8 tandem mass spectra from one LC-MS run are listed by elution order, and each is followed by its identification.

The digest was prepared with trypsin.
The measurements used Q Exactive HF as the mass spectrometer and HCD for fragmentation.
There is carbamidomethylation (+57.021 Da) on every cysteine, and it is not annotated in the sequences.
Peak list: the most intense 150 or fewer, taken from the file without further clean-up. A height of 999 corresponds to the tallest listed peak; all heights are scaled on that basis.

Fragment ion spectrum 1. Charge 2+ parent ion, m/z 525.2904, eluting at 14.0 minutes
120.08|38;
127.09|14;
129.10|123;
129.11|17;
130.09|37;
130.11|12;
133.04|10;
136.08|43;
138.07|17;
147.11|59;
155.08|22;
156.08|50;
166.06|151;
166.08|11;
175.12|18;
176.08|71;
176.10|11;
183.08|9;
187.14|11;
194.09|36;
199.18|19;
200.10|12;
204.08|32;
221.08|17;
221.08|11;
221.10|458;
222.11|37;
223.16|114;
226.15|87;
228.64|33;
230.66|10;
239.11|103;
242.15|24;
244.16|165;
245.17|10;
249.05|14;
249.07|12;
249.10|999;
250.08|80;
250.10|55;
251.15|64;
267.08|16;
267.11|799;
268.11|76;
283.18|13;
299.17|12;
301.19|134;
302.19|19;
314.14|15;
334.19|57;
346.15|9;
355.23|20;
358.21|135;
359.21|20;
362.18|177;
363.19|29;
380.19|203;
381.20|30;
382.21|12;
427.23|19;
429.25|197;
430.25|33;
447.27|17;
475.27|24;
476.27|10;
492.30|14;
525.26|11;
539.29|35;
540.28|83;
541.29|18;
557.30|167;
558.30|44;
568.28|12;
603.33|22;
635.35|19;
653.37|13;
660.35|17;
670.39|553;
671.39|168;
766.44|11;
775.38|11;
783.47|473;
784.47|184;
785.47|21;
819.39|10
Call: EHILQAGGPK
Confidence: 99%
Calculated mass: 1048.5665 Da | Intensity explained: 77% | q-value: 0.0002 | Order not fixed by the main ion series: E1-H2
Matched peaks: 147.11 y1 | 244.16 y2 | 301.19 y3 | 358.21 y4 | 429.25 y5 | 557.30 y6 | 670.39 y7 | 783.47 y8 | 267.11 b2 | 380.19 b3 | 129.10 y1-H2O | 130.09 y1-NH3 | 226.15 y2-H2O | 283.18 y3-H2O | 540.28 y6-NH3 | 766.44 y8-NH3 | 249.10 b2-H2O | 362.18 b3-H2O | 475.27 b4-H2O | 239.11 a2 | 127.09 GP-CO internal | 155.08 GP internal | 200.10 QA internal | 223.16 HI-CO internal | 242.15 LQ internal | 251.15 HI internal | 314.14 QAGG internal | 355.23 ILQ internal | 492.30 HILQ internal | 130.11 y1-H2O isotope | 245.17 y2 isotope | 268.11 b2 isotope | 302.19 y3 isotope | 359.21 y4 isotope | 363.19 b3-H2O isotope | 381.20 b3 isotope | 430.25 y5 isotope | 476.27 b4-H2O isotope | 558.30 y6 isotope | 671.39 y7 isotope | 784.47 y8 isotope

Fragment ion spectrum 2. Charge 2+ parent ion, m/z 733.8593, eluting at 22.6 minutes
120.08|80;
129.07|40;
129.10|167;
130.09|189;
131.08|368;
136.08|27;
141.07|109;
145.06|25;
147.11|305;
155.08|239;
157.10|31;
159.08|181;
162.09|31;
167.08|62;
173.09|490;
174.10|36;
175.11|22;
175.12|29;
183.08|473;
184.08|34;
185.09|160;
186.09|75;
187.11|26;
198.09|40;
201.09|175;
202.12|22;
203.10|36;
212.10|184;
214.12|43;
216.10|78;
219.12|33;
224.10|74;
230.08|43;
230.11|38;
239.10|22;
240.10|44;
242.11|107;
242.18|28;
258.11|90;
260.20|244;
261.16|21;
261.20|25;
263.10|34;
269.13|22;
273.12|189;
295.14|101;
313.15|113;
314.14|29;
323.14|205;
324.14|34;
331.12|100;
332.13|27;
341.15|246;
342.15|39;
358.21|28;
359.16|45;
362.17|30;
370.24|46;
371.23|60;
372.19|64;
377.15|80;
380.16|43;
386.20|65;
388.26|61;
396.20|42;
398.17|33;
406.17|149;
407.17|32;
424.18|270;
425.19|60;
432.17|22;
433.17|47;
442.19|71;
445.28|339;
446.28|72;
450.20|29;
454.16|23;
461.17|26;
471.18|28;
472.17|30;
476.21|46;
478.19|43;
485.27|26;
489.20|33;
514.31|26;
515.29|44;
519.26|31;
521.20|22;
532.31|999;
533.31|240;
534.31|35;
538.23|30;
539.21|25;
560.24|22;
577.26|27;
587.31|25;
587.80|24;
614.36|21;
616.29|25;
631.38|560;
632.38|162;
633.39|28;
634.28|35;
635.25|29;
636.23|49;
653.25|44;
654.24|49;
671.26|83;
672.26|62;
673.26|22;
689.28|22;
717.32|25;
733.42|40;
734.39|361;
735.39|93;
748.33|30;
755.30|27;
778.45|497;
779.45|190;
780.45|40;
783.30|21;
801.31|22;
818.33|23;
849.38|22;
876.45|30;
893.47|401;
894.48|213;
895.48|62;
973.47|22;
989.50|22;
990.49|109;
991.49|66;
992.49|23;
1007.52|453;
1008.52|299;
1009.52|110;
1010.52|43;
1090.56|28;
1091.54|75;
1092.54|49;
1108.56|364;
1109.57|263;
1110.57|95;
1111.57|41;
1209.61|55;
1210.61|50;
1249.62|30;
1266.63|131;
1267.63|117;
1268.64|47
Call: EAGTTNDFVSGQIK
Confidence: 99%
Calculated mass: 1465.7049 Da | Intensity explained: 76% | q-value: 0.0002 | Order not fixed by the main ion series: E1-A2
Matched peaks: 147.11 y1 | 260.20 y2 | 388.26 y3 | 445.28 y4 | 532.31 y5 | 631.38 y6 | 778.45 y7 | 893.47 y8 | 1007.52 y9 | 1108.56 y10 | 1209.61 y11 | 1266.63 y12 | 201.09 b2 | 258.11 b3 | 359.16 b4 | 689.28 b7 | 129.10 y1-H2O | 130.09 y1-NH3 | 370.24 y3-H2O | 371.23 y3-NH3 | 614.36 y6-NH3 | 876.45 y8-NH3 | 989.50 y9-H2O | 990.49 y9-NH3 | 1090.56 y10-H2O | 1091.54 y10-NH3 | 1249.62 y12-NH3 | 183.08 b2-H2O | 240.10 b3-H2O | 341.15 b4-H2O | 442.19 b5-H2O | 671.26 b7-H2O | 818.33 b8-H2O | 173.09 a2 | 230.11 a3 | 129.07 AG internal | 131.08 GT-CO internal | 141.07 GT-H2O internal | 145.06 SG internal | 159.08 GT internal | 175.11 TT-CO internal | 185.09 TT-H2O internal | 186.09 GQ internal | 187.11 VS internal | 198.09 TN-H2O internal | 203.10 TT internal | 216.10 TN internal | 230.08 ND internal | 263.10 DF internal | 273.12 SGQ internal | 331.12 TND internal | 362.17 DFV internal | 372.19 VSGQ internal | 377.15 NDF internal | 386.20 SGQI internal | 476.21 NDFV internal | 478.19 TNDF internal | 120.08 imm(F) | 174.10 a2 isotope | 184.08 b2-H2O isotope | 261.20 y2 isotope | 332.13 TND internal isotope | 342.15 b4-H2O isotope | 446.28 y4 isotope | 533.31 y5 isotope | 534.31 y5 2nd isotope | 632.38 y6 isotope | 633.39 y6 2nd isotope | 672.26 b7-H2O isotope | 673.26 b7-H2O 2nd isotope | 779.45 y7 isotope | 780.45 y7 2nd isotope | 894.48 y8 isotope | 895.48 y8 2nd isotope | 991.49 y9-NH3 isotope | 992.49 y9-NH3 2nd isotope | 1008.52 y9 isotope | 1009.52 y9 2nd isotope | 1010.52 y9 3rd isotope | 1092.54 y10-NH3 isotope | 1109.57 y10 isotope | 1110.57 y10 2nd isotope | 1111.57 y10 3rd isotope | 1210.61 y11 isotope | 1267.63 y12 isotope | 1268.64 y12 2nd isotope

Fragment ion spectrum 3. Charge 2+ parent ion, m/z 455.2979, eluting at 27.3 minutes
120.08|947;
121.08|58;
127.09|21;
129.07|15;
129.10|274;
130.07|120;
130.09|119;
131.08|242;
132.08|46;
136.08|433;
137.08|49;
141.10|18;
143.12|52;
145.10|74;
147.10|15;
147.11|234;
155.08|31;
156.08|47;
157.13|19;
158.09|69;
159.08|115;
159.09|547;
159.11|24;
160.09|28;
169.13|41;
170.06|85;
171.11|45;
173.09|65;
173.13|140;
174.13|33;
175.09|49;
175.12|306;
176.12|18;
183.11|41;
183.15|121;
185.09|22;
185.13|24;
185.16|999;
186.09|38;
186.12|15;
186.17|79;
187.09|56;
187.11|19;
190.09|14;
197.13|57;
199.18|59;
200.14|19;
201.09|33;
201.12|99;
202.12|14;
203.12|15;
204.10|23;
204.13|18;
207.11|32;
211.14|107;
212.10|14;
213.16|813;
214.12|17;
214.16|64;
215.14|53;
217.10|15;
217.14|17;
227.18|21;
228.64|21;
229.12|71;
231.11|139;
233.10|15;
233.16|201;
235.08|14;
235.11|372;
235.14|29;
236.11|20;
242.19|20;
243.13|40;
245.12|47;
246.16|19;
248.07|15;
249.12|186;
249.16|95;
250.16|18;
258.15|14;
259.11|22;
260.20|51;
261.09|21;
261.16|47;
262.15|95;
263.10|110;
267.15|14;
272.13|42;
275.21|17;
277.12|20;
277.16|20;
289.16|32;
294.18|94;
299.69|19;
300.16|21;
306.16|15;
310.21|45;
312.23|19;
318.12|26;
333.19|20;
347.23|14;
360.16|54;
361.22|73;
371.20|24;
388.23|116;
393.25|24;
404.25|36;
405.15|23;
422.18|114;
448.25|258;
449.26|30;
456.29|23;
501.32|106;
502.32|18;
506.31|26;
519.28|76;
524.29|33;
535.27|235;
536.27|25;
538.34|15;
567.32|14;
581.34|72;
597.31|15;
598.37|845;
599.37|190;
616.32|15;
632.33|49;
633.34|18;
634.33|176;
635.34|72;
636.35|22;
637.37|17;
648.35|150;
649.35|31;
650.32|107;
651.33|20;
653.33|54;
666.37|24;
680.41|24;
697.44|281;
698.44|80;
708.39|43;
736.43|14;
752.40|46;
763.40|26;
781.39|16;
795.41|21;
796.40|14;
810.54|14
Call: VIVPLVNR
Confidence: 99%
Calculated mass: 908.5807 Da | Intensity explained: 32% | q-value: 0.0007 | Order not fixed by the main ion series: V1-I2
Matched peaks: 175.12 y1 | 289.16 y2 | 388.23 y3 | 501.32 y4 | 598.37 y5 | 299.69 y5++ | 697.44 y6 | 213.16 b2 | 312.23 b3 | 158.09 y1-NH3 | 272.13 y2-NH3 | 371.20 y3-NH3 | 581.34 y5-NH3 | 680.41 y6-NH3 | 185.16 a2 | 310.21 IVP internal | 176.12 y1 isotope | 186.17 a2 isotope | 214.16 b2 isotope | 502.32 y4 isotope | 599.37 y5 isotope | 698.44 y6 isotope

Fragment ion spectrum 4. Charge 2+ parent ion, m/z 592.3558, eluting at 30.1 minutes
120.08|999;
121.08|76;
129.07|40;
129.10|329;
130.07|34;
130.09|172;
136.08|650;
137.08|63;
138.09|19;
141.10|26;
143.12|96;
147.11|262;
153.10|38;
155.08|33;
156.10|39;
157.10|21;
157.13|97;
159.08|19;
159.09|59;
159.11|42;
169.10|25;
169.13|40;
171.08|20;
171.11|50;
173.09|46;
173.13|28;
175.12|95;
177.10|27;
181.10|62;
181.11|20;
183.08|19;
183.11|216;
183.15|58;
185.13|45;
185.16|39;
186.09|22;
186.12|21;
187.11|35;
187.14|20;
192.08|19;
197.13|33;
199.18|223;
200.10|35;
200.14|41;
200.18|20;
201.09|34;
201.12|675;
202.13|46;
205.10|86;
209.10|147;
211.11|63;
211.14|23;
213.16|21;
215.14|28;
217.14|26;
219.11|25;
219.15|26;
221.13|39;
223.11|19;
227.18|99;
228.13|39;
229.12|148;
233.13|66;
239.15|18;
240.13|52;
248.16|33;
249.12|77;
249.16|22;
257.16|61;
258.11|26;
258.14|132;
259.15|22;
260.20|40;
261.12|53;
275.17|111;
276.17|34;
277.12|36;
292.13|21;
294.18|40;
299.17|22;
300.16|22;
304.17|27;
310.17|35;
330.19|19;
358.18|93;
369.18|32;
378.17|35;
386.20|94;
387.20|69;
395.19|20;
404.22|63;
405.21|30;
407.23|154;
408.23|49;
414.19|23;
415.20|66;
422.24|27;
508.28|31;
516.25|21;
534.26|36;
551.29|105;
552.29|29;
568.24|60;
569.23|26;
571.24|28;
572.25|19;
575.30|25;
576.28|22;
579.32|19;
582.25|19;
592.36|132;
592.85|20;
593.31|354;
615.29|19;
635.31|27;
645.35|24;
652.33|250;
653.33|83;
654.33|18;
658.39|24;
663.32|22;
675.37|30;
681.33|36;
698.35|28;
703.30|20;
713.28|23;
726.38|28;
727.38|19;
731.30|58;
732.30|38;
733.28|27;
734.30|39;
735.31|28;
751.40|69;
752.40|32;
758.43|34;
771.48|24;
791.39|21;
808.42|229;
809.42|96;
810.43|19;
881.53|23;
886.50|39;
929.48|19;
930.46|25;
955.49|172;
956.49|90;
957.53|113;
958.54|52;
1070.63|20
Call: ILADLNANVIK
Confidence: 90%
Calculated mass: 1182.6972 Da | Intensity explained: 17% | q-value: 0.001 | Order not fixed by the main ion series: N6-V9
Matched peaks: 147.11 y1 | 260.20 y2 | 658.39 y6 | 771.48 y7 | 886.50 y8 | 957.53 y9 | 1070.63 y10 | 227.18 b2 | 129.10 y1-H2O | 130.09 y1-NH3 | 808.42 b8-NH3 | 199.18 a2 | 200.18 a2 isotope | 809.42 b8-NH3 isotope | 810.43 b8-NH3 2nd isotope | 958.54 y9 isotope

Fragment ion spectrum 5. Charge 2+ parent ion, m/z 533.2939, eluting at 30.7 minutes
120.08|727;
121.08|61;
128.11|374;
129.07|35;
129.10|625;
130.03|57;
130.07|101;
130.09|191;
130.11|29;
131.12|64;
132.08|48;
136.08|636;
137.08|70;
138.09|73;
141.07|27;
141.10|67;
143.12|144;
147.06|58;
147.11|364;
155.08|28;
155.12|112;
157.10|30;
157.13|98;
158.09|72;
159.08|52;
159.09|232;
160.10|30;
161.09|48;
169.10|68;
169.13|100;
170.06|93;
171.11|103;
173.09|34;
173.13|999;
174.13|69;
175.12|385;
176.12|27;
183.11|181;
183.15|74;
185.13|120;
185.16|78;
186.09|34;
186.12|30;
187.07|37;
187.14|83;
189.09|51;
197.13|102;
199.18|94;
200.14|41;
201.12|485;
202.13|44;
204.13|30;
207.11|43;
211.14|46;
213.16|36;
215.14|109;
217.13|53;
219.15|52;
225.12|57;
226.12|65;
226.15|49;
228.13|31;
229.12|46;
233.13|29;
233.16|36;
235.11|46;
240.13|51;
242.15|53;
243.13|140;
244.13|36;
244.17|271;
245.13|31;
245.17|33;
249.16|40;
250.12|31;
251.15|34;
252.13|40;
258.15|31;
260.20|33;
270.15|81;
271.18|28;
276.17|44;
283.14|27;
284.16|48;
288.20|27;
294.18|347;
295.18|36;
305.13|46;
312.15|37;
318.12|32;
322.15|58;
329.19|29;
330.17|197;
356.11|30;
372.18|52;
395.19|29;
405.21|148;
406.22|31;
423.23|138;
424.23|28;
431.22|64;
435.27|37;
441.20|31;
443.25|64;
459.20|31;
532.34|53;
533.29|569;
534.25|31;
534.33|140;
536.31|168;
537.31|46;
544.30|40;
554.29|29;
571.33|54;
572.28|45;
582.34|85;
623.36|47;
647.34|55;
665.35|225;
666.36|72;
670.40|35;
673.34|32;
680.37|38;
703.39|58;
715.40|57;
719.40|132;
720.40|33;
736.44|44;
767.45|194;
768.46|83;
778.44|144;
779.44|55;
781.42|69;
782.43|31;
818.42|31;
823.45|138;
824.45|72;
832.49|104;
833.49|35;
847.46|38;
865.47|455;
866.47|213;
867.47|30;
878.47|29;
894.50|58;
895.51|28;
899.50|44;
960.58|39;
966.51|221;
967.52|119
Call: VTSLEIEFK
Confidence: 99%
Calculated mass: 1064.5754 Da | Intensity explained: 45% | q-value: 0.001 | Order not fixed by the main ion series: none
Matched peaks: 147.11 y1 | 294.18 y2 | 423.23 y3 | 536.31 y4 | 665.35 y5 | 778.44 y6 | 865.47 y7 | 966.51 y8 | 201.12 b2 | 129.10 y1-H2O | 130.09 y1-NH3 | 276.17 y2-H2O | 405.21 y3-H2O | 647.34 y5-H2O | 847.46 y7-H2O | 183.11 b2-H2O | 270.15 b3-H2O | 173.13 a2 | 312.15 SLE-H2O internal | 330.17 SLE internal | 372.18 EIE internal | 431.22 TSLE internal | 443.25 SLEI internal | 120.08 imm(F) | 121.08 imm(F) isotope | 174.13 a2 isotope | 202.13 b2 isotope | 295.18 y2 isotope | 406.22 y3-H2O isotope | 424.23 y3 isotope | 537.31 y4 isotope | 666.36 y5 isotope | 779.44 y6 isotope | 866.47 y7 isotope | 867.47 y7 2nd isotope | 967.52 y8 isotope

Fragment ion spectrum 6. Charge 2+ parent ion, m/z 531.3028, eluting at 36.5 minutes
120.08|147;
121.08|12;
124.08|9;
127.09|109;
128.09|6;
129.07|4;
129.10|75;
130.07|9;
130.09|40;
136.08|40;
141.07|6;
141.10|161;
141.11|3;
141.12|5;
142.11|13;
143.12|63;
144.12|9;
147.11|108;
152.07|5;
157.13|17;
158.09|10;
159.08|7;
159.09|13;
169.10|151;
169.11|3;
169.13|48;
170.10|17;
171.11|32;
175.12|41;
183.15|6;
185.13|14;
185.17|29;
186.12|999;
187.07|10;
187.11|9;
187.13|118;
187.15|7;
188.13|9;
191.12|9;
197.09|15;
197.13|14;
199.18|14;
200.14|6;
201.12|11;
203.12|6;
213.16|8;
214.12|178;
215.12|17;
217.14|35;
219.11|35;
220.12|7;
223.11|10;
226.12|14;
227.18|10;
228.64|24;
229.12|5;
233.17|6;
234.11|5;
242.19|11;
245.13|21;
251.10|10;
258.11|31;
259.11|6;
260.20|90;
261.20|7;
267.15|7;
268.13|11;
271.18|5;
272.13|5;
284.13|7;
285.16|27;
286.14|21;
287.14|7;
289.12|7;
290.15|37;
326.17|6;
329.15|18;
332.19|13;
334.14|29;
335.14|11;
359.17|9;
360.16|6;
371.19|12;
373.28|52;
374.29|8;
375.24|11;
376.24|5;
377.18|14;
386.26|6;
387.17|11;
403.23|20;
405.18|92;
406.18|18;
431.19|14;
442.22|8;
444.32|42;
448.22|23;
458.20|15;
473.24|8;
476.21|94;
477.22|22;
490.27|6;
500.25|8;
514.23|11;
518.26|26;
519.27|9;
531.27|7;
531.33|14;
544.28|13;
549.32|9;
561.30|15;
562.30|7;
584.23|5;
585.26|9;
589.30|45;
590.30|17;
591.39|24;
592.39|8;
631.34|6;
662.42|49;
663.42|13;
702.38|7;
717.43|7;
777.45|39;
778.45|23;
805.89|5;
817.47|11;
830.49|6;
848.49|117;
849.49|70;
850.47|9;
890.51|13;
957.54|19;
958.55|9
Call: NVADAFAILK
Confidence: 99%
Calculated mass: 1060.5917 Da | Intensity explained: 66% | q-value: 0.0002 | Order not fixed by the main ion series: N1-V2
Matched peaks: 147.11 y1 | 260.20 y2 | 373.28 y3 | 444.32 y4 | 591.39 y5 | 662.42 y6 | 777.45 y7 | 848.49 y8 | 214.12 b2 | 285.16 b3 | 129.10 y1-H2O | 130.09 y1-NH3 | 242.19 y2-H2O | 830.49 y8-H2O | 197.09 b2-NH3 | 267.15 b3-H2O | 268.13 b3-NH3 | 186.12 a2 | 143.12 VA-CO internal | 157.13 AI-CO internal | 159.08 AD-CO internal | 171.11 VA internal | 185.13 AI internal | 187.07 AD internal | 191.12 AF-CO internal | 199.18 IL-CO internal | 219.11 AF internal | 227.18 IL internal | 258.11 ADA internal | 286.14 VAD internal | 290.15 AFA internal | 332.19 FAI internal | 334.14 DAF internal | 403.23 AFAI internal | 405.18 ADAF internal | 120.08 imm(F) | 121.08 imm(F) isotope | 144.12 VA-CO internal isotope | 187.13 a2 isotope | 188.13 a2 2nd isotope | 215.12 b2 isotope | 220.12 AF internal isotope | 259.11 ADA internal isotope | 261.20 y2 isotope | 287.14 VAD internal isotope | 335.14 DAF internal isotope | 374.29 y3 isotope | 406.18 ADAF internal isotope | 592.39 y5 isotope | 663.42 y6 isotope | 778.45 y7 isotope | 849.49 y8 isotope

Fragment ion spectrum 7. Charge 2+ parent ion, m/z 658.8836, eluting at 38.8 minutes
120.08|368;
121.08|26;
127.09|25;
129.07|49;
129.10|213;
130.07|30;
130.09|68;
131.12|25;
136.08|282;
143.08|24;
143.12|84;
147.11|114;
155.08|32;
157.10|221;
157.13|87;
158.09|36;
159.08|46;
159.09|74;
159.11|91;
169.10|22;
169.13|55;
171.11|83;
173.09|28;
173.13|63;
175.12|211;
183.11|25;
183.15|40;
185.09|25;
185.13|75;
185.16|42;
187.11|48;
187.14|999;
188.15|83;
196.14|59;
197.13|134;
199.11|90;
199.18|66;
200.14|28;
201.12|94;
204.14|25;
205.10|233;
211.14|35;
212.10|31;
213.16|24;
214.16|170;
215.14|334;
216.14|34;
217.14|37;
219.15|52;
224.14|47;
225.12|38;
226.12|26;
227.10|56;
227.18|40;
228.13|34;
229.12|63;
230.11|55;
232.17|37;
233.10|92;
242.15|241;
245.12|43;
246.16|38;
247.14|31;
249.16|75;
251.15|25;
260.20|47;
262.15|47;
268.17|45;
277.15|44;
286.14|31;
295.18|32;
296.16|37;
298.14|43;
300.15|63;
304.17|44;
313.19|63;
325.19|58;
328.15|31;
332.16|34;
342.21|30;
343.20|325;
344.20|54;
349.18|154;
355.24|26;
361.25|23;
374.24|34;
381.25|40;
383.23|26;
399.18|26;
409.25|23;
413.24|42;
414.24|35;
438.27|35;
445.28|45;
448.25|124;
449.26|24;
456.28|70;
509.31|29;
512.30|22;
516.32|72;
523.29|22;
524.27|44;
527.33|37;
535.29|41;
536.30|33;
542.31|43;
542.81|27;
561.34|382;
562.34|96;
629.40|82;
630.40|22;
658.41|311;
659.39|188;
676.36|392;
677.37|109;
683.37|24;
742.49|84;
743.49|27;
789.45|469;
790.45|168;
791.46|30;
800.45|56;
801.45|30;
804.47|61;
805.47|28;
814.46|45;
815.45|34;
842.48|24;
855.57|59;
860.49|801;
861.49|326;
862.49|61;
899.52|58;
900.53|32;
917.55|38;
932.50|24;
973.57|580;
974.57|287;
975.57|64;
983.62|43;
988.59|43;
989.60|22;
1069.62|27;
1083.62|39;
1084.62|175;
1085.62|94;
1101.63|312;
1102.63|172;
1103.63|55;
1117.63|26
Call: TLQLALDLVSSR as its M+1 isotope
Confidence: 90%
Calculated mass: 1314.7507 Da | Intensity explained: 61% | Order not fixed by the main ion series: T1-L2
Matched peaks: 175.12 y1 | 262.15 y2 | 349.18 y3 | 448.25 y4 | 561.34 y5 | 676.36 y6 | 789.45 y7 | 860.49 y8 | 973.57 y9 | 1101.63 y10 | 215.14 b2 | 343.20 b3 | 456.28 b4 | 158.09 y1-NH3 | 332.16 y3-NH3 | 842.48 y8-H2O | 1083.62 y10-H2O | 542.31 y10-H2O++ | 197.13 b2-H2O | 325.19 b3-H2O | 438.27 b4-H2O | 509.31 b5-H2O | 187.14 a2 | 157.13 LA-CO internal | 159.11 VS-CO internal | 169.10 VS-H2O internal | 185.13 LA internal | 185.16 LV-CO internal | 187.11 VS internal | 201.12 LD-CO internal | 213.16 LV internal | 214.16 LQ-CO internal | 229.12 LD internal | 242.15 LQ internal | 300.15 ALD internal | 313.19 QLA internal | 355.24 LQL internal | 413.24 LALD internal | 188.15 a2 isotope | 216.14 b2 isotope | 344.20 b3 isotope | 449.26 y4 isotope | 542.81 y10-H2O++ isotope | 562.34 y5 isotope | 677.37 y6 isotope | 790.45 y7 isotope | 791.46 y7 2nd isotope | 861.49 y8 isotope | 862.49 y8 2nd isotope | 974.57 y9 isotope | 975.57 y9 2nd isotope | 1084.62 y10-H2O isotope | 1085.62 y10-H2O 2nd isotope | 1102.63 y10 isotope | 1103.63 y10 2nd isotope

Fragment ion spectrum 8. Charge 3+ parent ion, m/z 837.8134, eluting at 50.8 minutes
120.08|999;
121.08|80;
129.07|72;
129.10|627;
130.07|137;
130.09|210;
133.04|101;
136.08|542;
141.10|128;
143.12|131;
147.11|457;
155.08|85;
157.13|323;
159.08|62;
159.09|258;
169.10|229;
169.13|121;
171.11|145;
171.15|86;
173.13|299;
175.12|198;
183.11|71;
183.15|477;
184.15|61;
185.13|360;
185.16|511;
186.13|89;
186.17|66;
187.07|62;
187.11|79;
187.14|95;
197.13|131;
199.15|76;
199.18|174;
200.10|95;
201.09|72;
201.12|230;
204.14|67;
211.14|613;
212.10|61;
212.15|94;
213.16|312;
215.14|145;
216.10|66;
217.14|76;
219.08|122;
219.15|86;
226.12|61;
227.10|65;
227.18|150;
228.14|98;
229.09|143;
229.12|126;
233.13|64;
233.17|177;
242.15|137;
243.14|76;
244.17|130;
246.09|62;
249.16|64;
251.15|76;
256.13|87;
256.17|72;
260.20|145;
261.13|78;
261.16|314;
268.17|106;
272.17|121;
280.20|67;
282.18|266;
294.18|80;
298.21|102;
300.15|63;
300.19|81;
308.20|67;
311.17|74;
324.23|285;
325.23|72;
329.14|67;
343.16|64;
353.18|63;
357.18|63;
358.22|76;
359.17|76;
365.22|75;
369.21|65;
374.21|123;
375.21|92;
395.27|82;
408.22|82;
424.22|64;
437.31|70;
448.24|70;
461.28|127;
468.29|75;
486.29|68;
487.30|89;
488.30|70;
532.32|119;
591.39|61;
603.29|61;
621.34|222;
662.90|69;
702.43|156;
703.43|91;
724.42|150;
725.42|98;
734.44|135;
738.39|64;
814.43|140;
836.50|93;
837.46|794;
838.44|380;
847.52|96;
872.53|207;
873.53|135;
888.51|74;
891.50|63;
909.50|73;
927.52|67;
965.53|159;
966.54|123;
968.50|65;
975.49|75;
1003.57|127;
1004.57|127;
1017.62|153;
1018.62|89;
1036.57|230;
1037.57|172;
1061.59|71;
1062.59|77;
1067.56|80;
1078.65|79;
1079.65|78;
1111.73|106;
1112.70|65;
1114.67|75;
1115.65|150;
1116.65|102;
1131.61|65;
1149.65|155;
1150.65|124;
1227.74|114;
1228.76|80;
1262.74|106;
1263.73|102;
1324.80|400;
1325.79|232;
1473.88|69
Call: IVSSVVNDIIM[Oxidation]PPLGLLIGGVNFK
Confidence: 90%
Calculated mass: 2510.4182 Da | Intensity explained: 29% | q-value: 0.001 | Order not fixed by the main ion series: I1-V2, S4-V5, V6-D8, I10-M11, P13-L14, G15-I18, G19-V21
Matched peaks: 147.11 y1 | 294.18 y2 | 408.22 y3 | 621.34 y6 | 311.17 y6++ | 1017.62 y10 | 1227.74 y12 | 1324.80 y13 | 662.90 y13++ | 213.16 b2 | 300.19 b3 | 486.29 b5 | 814.43 b8 | 927.52 b9 | 129.10 y1-H2O | 130.09 y1-NH3 | 1004.57 y19-H2O++ | 282.18 b3-H2O | 369.21 b4-H2O | 468.29 b5-H2O | 909.50 b9-H2O | 185.16 a2 | 228.14 IGG internal | 268.17 PLG internal | 308.20 PPL internal | 329.14 VND internal | 343.16 NDI internal | 365.22 PPLG internal | 591.39 PPLGLL internal | 120.08 imm(F) | 121.08 imm(F) isotope | 186.17 a2 isotope | 1018.62 y10 isotope | 1325.79 y13 isotope